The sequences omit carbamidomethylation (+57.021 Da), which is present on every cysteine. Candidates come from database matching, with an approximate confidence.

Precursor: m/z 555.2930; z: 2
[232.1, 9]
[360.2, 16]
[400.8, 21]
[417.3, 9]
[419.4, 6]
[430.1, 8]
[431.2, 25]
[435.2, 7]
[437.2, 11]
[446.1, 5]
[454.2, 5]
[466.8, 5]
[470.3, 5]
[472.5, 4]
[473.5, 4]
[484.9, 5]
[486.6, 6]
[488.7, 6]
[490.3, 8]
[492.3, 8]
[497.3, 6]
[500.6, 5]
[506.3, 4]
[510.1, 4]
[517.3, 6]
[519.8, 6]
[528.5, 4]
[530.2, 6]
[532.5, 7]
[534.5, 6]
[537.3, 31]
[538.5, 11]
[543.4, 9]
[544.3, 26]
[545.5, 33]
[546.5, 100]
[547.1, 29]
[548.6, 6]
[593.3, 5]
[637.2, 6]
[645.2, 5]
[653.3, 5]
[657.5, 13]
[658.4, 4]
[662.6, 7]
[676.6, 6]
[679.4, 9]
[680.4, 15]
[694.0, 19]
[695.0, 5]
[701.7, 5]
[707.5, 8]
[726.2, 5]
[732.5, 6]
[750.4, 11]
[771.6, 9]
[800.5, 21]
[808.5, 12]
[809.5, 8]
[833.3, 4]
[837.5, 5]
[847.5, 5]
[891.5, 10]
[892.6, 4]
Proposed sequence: MSSFLLAGQR, 0.99
Modified residues: none
Elemental formula: C48H80N14O14S
Calculated monoisotopic mass: 1108.5699 Da
Mass error: +1.4 ppm
Matched intensity: 35%
Bond coverage: 5 of 9
Source protein: Uncharacterized protein (KP509_04G082400, A0A8T2UUV7)
Protein positions: 396-405
Order taken from the database: M1-S2, S3-F4, G8-R10
Assignments: y3 = 360.2, y4 = 431.2, b4-H2O = 435.2, y8-H2O++ = 437.2, y5 = 544.3, p-H2O++ = 546.5, y6 = 657.5, y6 isotope = 658.4, b6 = 679.4, b7 = 750.4, y8 = 891.5, y8 isotope = 892.6

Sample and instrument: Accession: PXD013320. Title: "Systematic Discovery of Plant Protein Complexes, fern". The sample is from Ceratopteris richardii. The sample: run type: fraction series; material: frond extract; extract: native extract, size exclusion chromatography. The protease used was trypsin. Instrument | Orbitrap Fusion. MS2 resolution: low (0.5 m/z tolerance).